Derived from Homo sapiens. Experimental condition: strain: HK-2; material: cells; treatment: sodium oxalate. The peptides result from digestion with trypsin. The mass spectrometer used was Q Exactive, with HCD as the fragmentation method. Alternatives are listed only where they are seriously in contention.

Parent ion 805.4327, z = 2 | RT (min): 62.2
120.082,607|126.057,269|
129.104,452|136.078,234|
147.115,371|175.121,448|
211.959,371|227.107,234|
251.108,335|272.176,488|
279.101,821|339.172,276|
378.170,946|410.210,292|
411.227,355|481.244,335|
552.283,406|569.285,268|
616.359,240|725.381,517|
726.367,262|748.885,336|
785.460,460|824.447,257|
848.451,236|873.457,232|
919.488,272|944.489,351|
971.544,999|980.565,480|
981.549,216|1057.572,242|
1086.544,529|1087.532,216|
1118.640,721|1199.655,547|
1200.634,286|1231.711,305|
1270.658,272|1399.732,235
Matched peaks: y(1) = 175.121; y(4) = 569.285; y(6) = 725.381; y(7) = 824.447; y(9) = 1086.544; y(11) = 1270.658; y(13)(2+) = 748.885; b(4) = 411.227; imm(F) = 120.082
Top candidate: LPEALDFVGVHQER
Match probability: 99%
PTMs: none
Calculated mass: 1608.8260 Da
Precursor mass error: +15.4 ppm
Intensity explained: 23%
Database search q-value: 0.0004
Protein match: Nucleoporin NUP188 (NUP188, Q5SRE5)
Precursor neutral mass: 1608.851 Da
Cleavage: one end was not made by the enzyme